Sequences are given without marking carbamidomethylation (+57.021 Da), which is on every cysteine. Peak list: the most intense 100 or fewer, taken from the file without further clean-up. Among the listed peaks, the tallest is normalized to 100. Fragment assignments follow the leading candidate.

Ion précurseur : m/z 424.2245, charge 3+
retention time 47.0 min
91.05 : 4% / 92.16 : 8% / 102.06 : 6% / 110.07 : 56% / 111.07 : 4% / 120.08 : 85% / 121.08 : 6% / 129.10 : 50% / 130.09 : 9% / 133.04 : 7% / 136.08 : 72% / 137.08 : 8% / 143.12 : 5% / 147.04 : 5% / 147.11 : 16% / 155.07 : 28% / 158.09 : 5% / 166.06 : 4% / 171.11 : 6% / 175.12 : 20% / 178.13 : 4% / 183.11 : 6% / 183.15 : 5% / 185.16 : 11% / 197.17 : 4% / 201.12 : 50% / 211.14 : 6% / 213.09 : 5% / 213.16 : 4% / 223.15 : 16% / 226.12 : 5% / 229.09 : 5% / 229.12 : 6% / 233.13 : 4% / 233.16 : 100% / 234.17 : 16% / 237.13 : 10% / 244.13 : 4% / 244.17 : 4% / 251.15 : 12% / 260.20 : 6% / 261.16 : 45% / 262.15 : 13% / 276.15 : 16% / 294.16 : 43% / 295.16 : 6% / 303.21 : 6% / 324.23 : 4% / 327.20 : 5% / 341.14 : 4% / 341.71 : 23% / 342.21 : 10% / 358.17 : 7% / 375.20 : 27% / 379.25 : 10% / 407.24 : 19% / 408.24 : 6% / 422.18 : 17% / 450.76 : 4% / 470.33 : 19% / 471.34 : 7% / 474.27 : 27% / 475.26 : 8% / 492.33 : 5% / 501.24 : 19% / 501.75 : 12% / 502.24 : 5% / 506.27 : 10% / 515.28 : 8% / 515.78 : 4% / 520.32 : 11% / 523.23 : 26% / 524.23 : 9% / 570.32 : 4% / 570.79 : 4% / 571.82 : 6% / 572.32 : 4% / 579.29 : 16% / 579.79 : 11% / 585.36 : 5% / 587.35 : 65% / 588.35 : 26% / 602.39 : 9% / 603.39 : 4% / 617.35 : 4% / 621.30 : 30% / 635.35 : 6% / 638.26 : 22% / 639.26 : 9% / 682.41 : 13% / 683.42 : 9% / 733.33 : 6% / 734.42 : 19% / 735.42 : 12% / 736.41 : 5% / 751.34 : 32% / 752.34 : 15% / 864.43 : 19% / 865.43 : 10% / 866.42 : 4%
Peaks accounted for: 110.07 is imm. H; 111.07 is imm. H isotope; 133.04 is imm. C(cam); 143.12 is a2; 158.09 is y1-NH3; 171.11 is b2; 175.12 is y1; 262.15 is y2; 294.16 is int. GVH; 295.16 is int. GVH isotope; 379.25 is a4; 407.24 is b4; 408.24 is b4 isotope; 422.18 is y3; 492.33 is a5; 501.24 is y8++; 501.75 is y8++ isotope; 502.24 is y8++ 2nd isotope; 520.32 is b5; 523.23 is y4; 524.23 is y4 isotope; 579.29 is y10++; 579.79 is y10++ isotope; 638.26 is y5; 639.26 is y5 isotope; 733.33 is y6-H2O; 751.34 is y6; 752.34 is y6 isotope; 864.43 is y7; 865.43 is y7 isotope
Proposed sequence: LGVHILDTCSR
Reliability: high
Chemical formula: C53H91N17O17S; Explained intensity: 30%; Bonds covered: 10 of 10; Source protein: Metabotropic glutamate receptor 3 (Grm3, Q9QYS2); Species: Mus musculus; Neutral mass: 1269.652 Da; Residues the ladder does not order: none

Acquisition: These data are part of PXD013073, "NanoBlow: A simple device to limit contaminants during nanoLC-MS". The sample was prepared from Mus musculus. Sample conditions: material: brain tryptic digest; dose: 100 ng peptide injected. Protease for the digest: trypsin. Instrument used: Q Exactive. Fragmentation used: HCD.